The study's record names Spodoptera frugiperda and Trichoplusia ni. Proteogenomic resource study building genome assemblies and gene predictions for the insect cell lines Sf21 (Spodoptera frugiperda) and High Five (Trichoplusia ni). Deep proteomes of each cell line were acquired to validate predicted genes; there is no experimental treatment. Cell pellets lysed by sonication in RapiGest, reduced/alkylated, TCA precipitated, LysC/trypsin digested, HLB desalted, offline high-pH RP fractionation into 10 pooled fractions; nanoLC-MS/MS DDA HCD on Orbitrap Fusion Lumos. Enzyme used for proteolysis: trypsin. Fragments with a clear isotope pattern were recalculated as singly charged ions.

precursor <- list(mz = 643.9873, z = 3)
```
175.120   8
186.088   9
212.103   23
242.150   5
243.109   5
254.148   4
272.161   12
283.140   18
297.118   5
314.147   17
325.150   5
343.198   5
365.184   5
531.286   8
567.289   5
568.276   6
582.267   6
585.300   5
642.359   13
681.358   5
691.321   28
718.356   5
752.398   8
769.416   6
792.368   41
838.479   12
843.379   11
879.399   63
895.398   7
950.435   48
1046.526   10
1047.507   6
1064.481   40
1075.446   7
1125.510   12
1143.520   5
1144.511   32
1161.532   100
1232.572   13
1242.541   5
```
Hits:
- ANQLSALAPNASTC(cam)NLER - 0.99
Mods: carbamidomethylation on C14
Formula: C78H132N26O29S
Calculated mass: 1928.9374 Da
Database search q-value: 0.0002
Taxon: Trichoplusia ni
Measured neutral mass: 1928.940 Da
Assignments:
ion	m/z
y1	175.120
y4	531.286
y5	691.321
y6	792.368
y7	879.399
y8	950.435
y9	1064.481
y10	1161.532
y11	1232.572
b2	186.088
b3	314.147
b6	585.300
b8	769.416
y10-H2O	1143.520
y10-NH3	1144.511
b3-NH3	297.118
b6-H2O	567.289
b6-NH3	568.276
b7-NH3	681.358
b8-NH3	752.398
PN internal	212.103
QL internal	242.150
NQ internal	243.109
LSA-H2O internal	254.148
LSA internal	272.161
APN internal	283.140
SALA internal	343.198